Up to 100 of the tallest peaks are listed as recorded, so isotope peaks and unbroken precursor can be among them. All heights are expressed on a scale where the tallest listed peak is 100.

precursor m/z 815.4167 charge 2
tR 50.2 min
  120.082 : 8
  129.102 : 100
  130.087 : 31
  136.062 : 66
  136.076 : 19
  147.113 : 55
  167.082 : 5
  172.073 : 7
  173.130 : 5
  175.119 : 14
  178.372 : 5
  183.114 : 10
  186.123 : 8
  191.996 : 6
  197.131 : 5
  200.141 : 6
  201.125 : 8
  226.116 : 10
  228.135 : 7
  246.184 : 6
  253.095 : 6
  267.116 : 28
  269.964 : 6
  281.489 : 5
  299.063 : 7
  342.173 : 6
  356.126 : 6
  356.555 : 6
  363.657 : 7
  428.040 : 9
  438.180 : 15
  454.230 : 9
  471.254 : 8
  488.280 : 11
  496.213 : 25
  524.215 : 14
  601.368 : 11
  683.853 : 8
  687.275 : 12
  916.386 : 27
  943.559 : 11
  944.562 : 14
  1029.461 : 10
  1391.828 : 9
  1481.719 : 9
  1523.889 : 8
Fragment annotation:
- a2, 129.102
- y1, 147.113
- y1-NH3, 130.087
- b9, 916.386
- a5, 496.213
- Y immonium, 136.076
- b5, 524.215
- b6, 687.275
- y9, 943.559
- y4, 488.280
- y5, 601.368
- b10, 1029.461
- y4-NH3, 471.254
- int. LN, 228.135
- int. DH, 253.095
- int. LN-CO, 200.141
First choice: VGDDHYGTAILNNLK
Conf.: 90%
Mods: none
Elemental formula: C71H112N20O24
Theoretical neutral mass: 1628.8158 Da
Precursor mass error: +1.8 ppm
Explained intensity: 53%
Cleavages seen: 6 of 14
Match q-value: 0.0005
Observed mass: 1628.819 Da
Order taken from the database: V1-H5, G7-A9, N12-L14

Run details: Conditions of this sample: organism: Bacillus sp. The proteins underwent trypsin digestion.